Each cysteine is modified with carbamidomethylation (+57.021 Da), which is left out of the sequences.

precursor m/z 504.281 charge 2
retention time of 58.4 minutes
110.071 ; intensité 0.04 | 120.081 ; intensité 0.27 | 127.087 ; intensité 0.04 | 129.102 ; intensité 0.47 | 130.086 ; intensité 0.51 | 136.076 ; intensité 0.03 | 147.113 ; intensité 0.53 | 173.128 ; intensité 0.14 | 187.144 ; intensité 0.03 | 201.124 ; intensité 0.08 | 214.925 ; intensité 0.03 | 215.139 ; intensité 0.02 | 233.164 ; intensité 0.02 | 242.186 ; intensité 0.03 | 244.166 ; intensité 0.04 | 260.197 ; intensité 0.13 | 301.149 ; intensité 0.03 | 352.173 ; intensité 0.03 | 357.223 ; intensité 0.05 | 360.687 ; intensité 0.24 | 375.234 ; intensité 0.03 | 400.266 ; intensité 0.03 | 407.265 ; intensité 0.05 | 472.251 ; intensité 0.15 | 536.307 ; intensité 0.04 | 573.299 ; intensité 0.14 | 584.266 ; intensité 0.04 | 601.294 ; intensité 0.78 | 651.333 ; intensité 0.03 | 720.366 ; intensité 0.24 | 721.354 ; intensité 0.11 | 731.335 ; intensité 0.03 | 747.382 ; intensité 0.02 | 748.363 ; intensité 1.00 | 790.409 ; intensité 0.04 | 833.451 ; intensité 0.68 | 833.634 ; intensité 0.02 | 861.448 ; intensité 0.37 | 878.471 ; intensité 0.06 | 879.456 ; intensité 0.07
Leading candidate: SLRDEFLK [99%]
Modifications: none
Monoisotopic mass: 1006.5447 Da
Intensity explained: 87%
Bonds covered: 6 of 7
Stretches of unproven order: S1-L2
Fragment annotation:
b6 748.363
b5 601.294
a7 833.451
y1 147.113
y1-NH3 130.086
y1-H2O 129.102
b7 861.448
immonium F 120.081
a6 720.366
b4 472.251
a2 173.128
a5 573.299
y2 260.197
b2 201.124
b3 357.223
y3 407.265
y6-NH3 790.409
y4 536.307
b5-NH3 584.266
b6-NH3 731.335
b5++ 301.149
y2-H2O 242.186
y5 651.333

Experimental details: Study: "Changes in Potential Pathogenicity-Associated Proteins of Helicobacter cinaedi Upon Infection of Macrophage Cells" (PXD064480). This one is from Helicobacter cinaedi CCUG 18818 = ATCC BAA-847. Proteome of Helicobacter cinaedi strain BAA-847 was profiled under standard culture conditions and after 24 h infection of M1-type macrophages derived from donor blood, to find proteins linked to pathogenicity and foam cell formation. Proteins were proteolysed with trypsin. Spectra from Q Exactive HF.